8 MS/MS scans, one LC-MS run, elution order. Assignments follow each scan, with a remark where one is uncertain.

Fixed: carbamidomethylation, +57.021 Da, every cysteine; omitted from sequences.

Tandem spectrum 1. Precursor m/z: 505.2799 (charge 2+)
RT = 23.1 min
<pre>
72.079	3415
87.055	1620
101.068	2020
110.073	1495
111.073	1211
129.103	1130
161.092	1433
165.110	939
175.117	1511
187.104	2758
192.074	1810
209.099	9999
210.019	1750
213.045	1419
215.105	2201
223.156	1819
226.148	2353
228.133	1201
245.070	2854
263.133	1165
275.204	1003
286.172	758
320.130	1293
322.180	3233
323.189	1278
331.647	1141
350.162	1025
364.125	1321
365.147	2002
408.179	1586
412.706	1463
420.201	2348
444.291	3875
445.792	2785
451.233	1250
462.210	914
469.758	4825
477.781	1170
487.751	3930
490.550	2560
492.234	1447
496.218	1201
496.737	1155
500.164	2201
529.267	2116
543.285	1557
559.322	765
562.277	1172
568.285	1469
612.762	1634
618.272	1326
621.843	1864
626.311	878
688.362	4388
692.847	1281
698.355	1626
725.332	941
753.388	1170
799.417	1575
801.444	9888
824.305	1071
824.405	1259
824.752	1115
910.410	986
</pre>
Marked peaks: y1 +R (175.12), y4 +GVL (444.29), y5 +N(deam) (559.32), y6 +E (688.36), y7 +L (801.44), y8++ +H (469.76), b2 +AH (209.10), b4 +LE (451.23), imm. V (72.08), imm. H (110.07)
Proposed peptide: AHLEN(deam)GVLR
Probability: 90%
Also possible: none close
Error: +9.9 ppm
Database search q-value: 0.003
Source protein: SHSP domain-containing protein (L484_016474, W9QR81)

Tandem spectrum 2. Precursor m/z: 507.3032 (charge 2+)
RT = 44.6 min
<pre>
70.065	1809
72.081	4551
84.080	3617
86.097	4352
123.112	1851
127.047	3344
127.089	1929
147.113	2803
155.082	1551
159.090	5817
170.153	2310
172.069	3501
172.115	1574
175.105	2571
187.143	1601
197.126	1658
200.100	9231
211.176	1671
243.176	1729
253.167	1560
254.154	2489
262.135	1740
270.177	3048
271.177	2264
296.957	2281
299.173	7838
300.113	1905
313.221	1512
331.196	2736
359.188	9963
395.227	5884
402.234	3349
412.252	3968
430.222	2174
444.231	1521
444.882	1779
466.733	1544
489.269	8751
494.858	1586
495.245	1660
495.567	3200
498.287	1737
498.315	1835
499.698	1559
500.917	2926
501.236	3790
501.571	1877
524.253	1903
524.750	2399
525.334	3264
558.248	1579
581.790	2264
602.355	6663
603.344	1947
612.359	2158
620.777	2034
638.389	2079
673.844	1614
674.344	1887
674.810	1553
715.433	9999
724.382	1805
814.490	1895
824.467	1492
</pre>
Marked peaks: y1 +K (147.11), y5 (602.36), y6 +L (715.43), y7 +V (814.49), b2 +(carb)-GV (200.10), b3 +V (299.17), b4 +L (412.25), a3 (271.18), imm. V (72.08), imm. K-NH3 (84.08), imm. L/I (86.10)
Proposed peptide: (carb)-GVVLDNLLK
Probability: 65%
Also possible: AQVVNELLK (confidence 20%)
Another sequence also explains some of the peaks.

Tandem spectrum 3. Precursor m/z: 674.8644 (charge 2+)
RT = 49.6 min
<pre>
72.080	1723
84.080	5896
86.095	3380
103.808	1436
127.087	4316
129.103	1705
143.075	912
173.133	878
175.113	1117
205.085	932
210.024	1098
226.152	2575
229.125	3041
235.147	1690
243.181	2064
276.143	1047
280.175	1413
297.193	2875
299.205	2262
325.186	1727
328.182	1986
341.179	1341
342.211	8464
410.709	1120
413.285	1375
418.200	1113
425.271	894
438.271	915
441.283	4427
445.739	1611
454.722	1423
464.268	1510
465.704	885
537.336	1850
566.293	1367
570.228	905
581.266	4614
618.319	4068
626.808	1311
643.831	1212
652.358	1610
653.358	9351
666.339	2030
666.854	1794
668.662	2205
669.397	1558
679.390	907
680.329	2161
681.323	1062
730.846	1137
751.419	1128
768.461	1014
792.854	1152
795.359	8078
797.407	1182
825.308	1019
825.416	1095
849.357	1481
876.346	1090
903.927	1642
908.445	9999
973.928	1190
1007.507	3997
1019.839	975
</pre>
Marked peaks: y3 +ENR (418.20), y4 +Y (581.27), y5 +V (680.33), y6 +D (795.36), y7 +L (908.45), y7++ (454.72), y8 +V (1007.51), y10++ +GK(carb) (618.32), b3 +LGK(carb) (342.21), b4 +V (441.28), b6 +LD (669.40), b7 +V (768.46), b3-NH3 (325.19), b5-NH3 (537.34), b6-NH3 (652.36), b7-NH3 (751.42), a4 (413.29), p-NH3++ (666.34), imm. V (72.08), imm. L/I (86.10)
Proposed peptide: LGK(carb)VLDVYENR
Probability: 80%
Also possible: none close

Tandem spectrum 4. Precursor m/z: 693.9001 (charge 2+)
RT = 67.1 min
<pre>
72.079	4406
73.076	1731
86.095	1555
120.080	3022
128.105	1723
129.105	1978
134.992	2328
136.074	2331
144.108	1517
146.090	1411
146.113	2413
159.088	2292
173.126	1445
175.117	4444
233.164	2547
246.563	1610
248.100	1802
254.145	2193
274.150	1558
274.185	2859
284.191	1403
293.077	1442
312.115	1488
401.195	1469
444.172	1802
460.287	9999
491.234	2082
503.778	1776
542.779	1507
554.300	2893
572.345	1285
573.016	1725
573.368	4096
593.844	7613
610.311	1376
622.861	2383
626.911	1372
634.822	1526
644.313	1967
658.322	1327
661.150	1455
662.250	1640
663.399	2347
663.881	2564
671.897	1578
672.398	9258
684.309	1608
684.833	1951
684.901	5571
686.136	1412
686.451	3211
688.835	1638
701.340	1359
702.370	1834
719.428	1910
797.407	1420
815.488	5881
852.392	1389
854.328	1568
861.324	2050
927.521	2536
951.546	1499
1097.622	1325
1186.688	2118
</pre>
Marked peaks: y1 +R (175.12), y2 +V (274.19), y4 +SV (460.29), y5 +L (573.37), y6 +I (686.45), y7 +E (815.49), y10 +AEK(carb) (1186.69), y10++ (593.84), b4 (401.20), b6 +K(carb)E (701.34), b8 +IL (927.52), y9-H2O (1097.62), b3-H2O (254.15), b5-H2O (554.30), b6-NH3 (684.31), b7-NH3 (797.41), a2 (173.13), p-H2O++ (684.90), imm. V (72.08), imm. L/I (86.10)
Proposed peptide: VTAEK(carb)EILSVVR
Probability: 85%
Also possible: (carb)-VTAEKEILSVVR (confidence 5%)
The peaks do not settle the modification site.
Error: -1.6 ppm
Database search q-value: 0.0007

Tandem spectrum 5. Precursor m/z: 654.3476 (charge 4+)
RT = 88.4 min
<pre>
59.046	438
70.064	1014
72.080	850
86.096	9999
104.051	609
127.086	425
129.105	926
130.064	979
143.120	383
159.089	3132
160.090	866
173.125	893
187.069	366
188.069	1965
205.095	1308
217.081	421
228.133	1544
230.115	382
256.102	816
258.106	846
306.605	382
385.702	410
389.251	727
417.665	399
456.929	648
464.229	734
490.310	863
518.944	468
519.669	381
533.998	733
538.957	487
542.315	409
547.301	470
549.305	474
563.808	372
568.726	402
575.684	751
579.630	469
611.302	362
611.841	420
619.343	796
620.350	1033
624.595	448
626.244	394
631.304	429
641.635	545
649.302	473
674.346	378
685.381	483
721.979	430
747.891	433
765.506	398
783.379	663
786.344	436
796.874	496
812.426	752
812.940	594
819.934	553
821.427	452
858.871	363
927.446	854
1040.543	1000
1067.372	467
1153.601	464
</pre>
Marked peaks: y3 +AKK(carb) (389.25), y5 +ET (619.34), y11++ (674.35), b8 (927.45), b8++ (464.23), b9 +L (1040.54), imm. V (72.08), imm. L/I (86.10), imm. M (104.05)
Proposed peptide: VFLHSDDLLLNLQEMNLETAKK(carb)
Probability: 15%
Also possible: VFLHSDDLLLNLQEMNLETAK(carb)K (confidence 10%)
The peaks do not settle the modification site.

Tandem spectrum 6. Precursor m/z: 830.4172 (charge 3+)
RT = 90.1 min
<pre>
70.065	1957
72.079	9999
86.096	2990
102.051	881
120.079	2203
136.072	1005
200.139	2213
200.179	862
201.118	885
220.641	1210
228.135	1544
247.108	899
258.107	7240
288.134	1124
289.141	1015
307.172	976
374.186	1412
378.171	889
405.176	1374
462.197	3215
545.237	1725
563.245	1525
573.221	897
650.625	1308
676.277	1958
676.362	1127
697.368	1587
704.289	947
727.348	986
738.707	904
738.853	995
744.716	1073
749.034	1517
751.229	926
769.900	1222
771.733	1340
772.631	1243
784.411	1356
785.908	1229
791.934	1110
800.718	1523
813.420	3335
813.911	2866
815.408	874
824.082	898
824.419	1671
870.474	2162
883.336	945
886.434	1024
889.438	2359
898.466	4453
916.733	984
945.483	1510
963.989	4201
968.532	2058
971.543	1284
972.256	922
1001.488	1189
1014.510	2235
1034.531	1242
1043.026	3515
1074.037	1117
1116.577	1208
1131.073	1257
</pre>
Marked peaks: y7 (697.37), y8 +S (784.41), y10 +AL (968.53), y15++ (769.90), y16++ +S (813.42), y18++ +GL (898.47), y19++ +M (963.99), y20++ +T (1014.51), y21++ +G (1043.03), b2 +(carb)-DV (258.11), b3 +F (405.18), b4 +G (462.20), b5 +T (563.25), b5-H2O (545.24), b6-H2O (676.28), imm. V (72.08), imm. L/I (86.10), imm. F (120.08)
Proposed peptide: (carb)-DVFGTMGLSDQDIVALSGGHTLGR
Probability: 40%
Also possible: none close

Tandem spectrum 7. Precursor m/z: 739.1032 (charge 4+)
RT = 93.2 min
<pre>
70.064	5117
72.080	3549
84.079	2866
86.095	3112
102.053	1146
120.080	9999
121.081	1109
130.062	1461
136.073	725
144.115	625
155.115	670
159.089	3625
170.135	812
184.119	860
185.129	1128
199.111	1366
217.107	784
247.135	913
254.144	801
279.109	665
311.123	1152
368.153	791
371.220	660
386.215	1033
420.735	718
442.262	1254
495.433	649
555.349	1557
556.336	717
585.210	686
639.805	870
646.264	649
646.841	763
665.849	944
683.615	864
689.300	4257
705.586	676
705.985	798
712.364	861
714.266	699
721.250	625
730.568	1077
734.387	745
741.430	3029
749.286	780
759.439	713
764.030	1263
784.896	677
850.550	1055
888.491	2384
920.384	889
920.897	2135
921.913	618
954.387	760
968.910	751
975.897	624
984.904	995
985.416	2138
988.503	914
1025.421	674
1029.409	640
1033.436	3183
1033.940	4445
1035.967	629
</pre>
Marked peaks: y15++ (920.38), y16++ +E (984.90), y17++ +P (1033.44), b4 (442.26), b5 +L (555.35), b6 +W (741.43), b6++ (371.22), b7 +F (888.49), y16-H2O++ (975.90), b13-H2O++ (734.39), internal IA (185.13), imm. P (70.06), imm. V (72.08), imm. K-NH3 (84.08), imm. L/I (86.10), imm. E (102.05), imm. F (120.08), imm. Y (136.07), imm. W (159.09), y17++ isotope (1033.94)
Proposed peptide: KEIALWFPEGTVNWQSNAHPWIYE plus a potassium ion in place of a proton (+37.956 Da), site not determined
Probability: 40%
Also possible: none close

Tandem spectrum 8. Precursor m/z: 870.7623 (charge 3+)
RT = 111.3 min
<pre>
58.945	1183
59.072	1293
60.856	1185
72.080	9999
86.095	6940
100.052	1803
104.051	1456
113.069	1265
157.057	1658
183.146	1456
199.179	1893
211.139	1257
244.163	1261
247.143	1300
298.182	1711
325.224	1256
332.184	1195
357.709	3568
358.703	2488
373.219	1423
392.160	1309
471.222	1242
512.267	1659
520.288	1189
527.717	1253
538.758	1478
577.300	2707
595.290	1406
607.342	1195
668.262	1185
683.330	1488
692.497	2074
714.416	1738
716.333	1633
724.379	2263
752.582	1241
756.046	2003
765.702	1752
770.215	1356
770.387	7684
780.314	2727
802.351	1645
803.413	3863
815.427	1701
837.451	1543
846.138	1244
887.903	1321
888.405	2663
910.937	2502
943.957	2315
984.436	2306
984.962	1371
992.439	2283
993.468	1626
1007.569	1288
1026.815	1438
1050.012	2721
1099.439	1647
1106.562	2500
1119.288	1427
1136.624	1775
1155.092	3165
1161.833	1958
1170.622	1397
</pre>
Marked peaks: y3 +PTR (373.22), y4 +F (520.29), y6 +FG (724.38), y7 +L (837.45), y9 +GL (1007.57), y13++ (716.33), y18++ (993.47), y19++ +I (1050.01), y20++ +I (1106.56), y21++ +P (1155.09), y21+++ (770.39), y22+++ +V (803.41), b5 (512.27), y18-NH3++ (984.96), b6-H2O (607.34), imm. V (72.08), imm. L/I (86.10)
Proposed peptide: SDVPIITPNELAEADGLLFGFPTR with a calcium ion in place of two protons (+37.947 Da) (unlocalised)
Probability: 40%
Also possible: none close

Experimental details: The origin of the sample is Morus alba. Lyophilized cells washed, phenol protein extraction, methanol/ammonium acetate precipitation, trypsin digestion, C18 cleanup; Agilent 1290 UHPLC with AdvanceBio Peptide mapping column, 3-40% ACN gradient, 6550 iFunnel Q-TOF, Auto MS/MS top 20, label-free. Sample details: material: suspension culture cells; extract: total protein, phenol extraction, tryptic digest. Proteolysis: trypsin. The spectra come from 6550 iFunnel Q-TOF LC/MS, and fragmentation was by CID.